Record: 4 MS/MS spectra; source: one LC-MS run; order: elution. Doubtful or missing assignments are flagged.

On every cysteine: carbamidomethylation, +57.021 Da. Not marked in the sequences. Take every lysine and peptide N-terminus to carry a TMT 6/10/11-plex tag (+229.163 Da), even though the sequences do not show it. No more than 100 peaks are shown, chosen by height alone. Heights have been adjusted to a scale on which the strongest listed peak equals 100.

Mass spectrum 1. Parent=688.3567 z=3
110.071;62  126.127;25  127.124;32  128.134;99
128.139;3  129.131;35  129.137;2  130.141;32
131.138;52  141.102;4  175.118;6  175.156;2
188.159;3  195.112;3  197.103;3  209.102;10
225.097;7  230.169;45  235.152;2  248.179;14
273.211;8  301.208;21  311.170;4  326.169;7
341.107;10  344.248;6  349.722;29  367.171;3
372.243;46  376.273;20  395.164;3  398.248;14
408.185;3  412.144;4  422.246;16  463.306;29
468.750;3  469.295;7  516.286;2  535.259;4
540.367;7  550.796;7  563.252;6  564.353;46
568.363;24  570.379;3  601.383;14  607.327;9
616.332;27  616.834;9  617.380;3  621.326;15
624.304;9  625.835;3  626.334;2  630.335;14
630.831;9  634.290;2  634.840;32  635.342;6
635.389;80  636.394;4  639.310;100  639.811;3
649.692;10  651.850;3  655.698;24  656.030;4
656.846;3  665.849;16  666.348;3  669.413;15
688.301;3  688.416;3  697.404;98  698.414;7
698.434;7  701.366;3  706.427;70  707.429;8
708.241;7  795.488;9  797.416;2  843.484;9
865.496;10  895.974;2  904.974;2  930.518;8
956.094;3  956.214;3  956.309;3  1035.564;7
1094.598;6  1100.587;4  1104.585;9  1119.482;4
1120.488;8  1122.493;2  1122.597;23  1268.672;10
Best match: AAPVEPAS[+79.9663]TSHAATSK (very likely)
Mods: phosphorylation on S8
Neutral mass: 2062.048 Da
Residues the ladder does not order: P6-A7
Peak annotations: 110.071 imm. H; 126.127 reporter; 127.124 reporter; 128.134 reporter; 128.139 reporter; 129.131 reporter; 129.137 reporter; 130.141 reporter; 131.138 reporter; 197.103 int SH-CO; 209.102 int HA; 225.097 int SH; 230.169 intact tag; 273.211 a1; 301.208 b1; 326.169 int PVE; 344.248 a2; 367.171 int SHAA; 372.243 b2; 376.273 y1; 422.246 y6++; 463.306 y2; 469.295 b3; 516.286 y8++; 540.367 a4; 550.796 y9-H3PO4++; 564.353 y3; 568.363 b4; 617.380 y4-H2O; 630.335 b11-H3PO4++; 630.831 b11-H3PO4++ iso1; 634.840 y11-H3PO4++; 635.342 y11-H3PO4++ iso1; 635.389 y4; 636.394 y4 iso1; 655.698 precursor-H3PO4+++; 656.030 precursor-H3PO4+++ iso1; 665.849 b12-H3PO4++; 666.348 b12-H3PO4++ iso1; 669.413 a5; 697.404 b5; 698.414 b5 iso1; 701.366 b13-H3PO4++; 706.427 y5; 707.429 y5 iso1; 797.416 y14-H3PO4++; 843.484 y6; 865.496 b7; 930.518 y7; 1035.564 b9-H3PO4; 1100.587 y9-H3PO4; 1122.597 b10-H3PO4; 1268.672 y11-H3PO4

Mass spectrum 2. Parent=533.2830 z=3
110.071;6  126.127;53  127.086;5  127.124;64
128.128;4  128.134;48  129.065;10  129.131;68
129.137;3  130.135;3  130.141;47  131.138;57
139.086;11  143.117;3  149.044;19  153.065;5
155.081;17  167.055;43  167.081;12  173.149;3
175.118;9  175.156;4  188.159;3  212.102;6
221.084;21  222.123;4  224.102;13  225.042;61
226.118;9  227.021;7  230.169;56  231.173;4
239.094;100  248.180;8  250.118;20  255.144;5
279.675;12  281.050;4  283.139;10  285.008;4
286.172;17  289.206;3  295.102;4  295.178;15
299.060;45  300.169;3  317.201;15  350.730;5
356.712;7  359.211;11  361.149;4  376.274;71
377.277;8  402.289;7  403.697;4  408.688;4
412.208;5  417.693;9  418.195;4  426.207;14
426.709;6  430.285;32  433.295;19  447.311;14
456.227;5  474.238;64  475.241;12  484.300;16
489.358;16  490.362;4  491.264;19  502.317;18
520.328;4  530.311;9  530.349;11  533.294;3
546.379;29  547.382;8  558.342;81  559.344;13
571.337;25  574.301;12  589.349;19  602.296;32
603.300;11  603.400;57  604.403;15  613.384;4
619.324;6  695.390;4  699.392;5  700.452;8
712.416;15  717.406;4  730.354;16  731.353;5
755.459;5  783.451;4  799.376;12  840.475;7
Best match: SLQPGAGASS[+79.9663]GK (likely); alternatively SLQPGAGAS[+79.9663]SGK (long shot)
Protein match: Presenilin (CHLRE_02g078858v5, A0A2K3E0E4)
Neutral mass: 1596.827 Da
Peak annotations (first sequence): 126.127 reporter; 127.124 reporter; 128.128 reporter; 128.134 reporter; 129.131 reporter; 129.137 reporter; 130.135 reporter; 130.141 reporter; 131.138 reporter; 226.118 int PGA; 230.169 intact tag; 231.173 intact tag iso1; 283.139 int QPG; 289.206 a1; 295.178 y4-H3PO4++; 317.201 b1; 376.274 y1; 377.277 y1 iso1; 402.289 a2; 430.285 b2; 433.295 y2; 502.317 y3-H3PO4; 530.349 a3; 558.342 b3; 559.344 b3 iso1; 589.349 y4-H3PO4; 695.390 b5-NH3; 712.416 b5; 717.406 y6-H3PO4; 755.459 a6; 783.451 b6; 840.475 b7

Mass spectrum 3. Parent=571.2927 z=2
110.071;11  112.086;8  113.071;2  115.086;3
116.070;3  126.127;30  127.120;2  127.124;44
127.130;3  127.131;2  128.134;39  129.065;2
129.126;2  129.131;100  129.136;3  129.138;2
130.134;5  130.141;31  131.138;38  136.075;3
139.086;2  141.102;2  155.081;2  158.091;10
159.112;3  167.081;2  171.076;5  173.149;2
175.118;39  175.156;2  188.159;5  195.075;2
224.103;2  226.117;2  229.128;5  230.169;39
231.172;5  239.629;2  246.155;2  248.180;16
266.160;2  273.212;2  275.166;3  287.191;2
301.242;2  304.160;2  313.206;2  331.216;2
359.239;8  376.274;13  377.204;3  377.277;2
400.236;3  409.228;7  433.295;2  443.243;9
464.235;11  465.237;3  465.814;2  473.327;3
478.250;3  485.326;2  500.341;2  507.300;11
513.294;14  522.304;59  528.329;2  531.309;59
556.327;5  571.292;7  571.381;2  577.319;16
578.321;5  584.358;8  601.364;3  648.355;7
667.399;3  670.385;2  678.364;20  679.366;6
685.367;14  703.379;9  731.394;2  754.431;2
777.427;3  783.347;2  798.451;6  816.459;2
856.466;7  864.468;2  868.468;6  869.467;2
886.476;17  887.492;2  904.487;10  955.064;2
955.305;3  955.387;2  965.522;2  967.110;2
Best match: GSS[+79.9663]IELAR (likely); alternatively GS[+79.9663]SIELAR (long shot)
Protein match: Calcium-dependent protein kinase (CHLRE_13g571700v5, A8HSJ3)
Neutral mass: 1140.571 Da
Peak annotations (first sequence): 112.086 imm. R-NH3; 126.127 reporter; 127.120 reporter; 127.124 reporter; 127.130 reporter; 127.131 reporter; 128.134 reporter; 129.126 reporter; 129.131 reporter; 129.136 reporter; 129.138 reporter; 130.134 reporter; 130.141 reporter; 131.138 reporter; 158.091 y1-NH3; 175.118 y1; 229.128 y2-NH3; 230.169 intact tag; 231.172 intact tag iso1; 246.155 y2; 287.191 b1; 359.239 y3; 443.243 b3-H3PO4; 522.304 precursor-H3PO4++; 556.327 b4-H3PO4; 571.292 precursor++; 601.364 y5; 670.385 y6-H3PO4; 685.367 b5-H3PO4; 783.347 b5; 798.451 b6-H3PO4

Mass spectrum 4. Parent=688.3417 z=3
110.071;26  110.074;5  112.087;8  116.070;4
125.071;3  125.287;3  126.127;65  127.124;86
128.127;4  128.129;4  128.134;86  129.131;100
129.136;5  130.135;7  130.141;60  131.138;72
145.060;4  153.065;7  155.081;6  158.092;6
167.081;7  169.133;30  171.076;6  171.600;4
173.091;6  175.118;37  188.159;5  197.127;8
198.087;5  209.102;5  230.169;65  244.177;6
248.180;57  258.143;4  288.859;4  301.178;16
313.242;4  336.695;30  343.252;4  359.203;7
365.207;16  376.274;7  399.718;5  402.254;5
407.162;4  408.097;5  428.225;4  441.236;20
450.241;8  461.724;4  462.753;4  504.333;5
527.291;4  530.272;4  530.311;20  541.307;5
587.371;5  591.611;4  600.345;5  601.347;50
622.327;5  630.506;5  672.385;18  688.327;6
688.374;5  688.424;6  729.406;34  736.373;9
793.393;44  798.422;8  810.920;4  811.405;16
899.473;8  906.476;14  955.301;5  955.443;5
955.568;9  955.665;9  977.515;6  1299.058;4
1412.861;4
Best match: TAAGAAGSTAAIGGGPPS[+79.9663]PSR (very likely); alternatively TAAGAAGSTAAIGGGPPSPS[+79.9663]R (long shot)
Mods: phosphorylation on S18
Protein match: Uncharacterized protein (CHLRE_01g040600v5, A0A2K3E7E5)
Neutral mass: 2062.003 Da
Residues the ladder does not order: T1-A2, A3-G4, S8-S18, P19-S20
Peak annotations (first sequence): 112.087 imm. R-NH3; 126.127 reporter; 127.124 reporter; 128.127 reporter; 128.129 reporter; 128.134 reporter; 129.131 reporter; 129.136 reporter; 130.135 reporter; 130.141 reporter; 131.138 reporter; 158.092 y1-NH3; 175.118 y1; 230.169 intact tag; 359.203 y3; 402.254 b2; 428.225 y4-H3PO4; 530.311 b4; 601.347 b5; 622.327 y6-H3PO4; 672.385 b6; 729.406 b7; 736.373 y8-H3PO4; 793.393 y9-H3PO4; 798.422 b8-H2O; 899.473 b9-H2O; 906.476 y10-H3PO4; 977.515 y11-H3PO4

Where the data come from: The material is from Chlamydomonas reinhardtii. Conditions of this sample: method: TMT 6-plex, Q Exactive Plus. Digested with trypsin. Fragmented by HCD.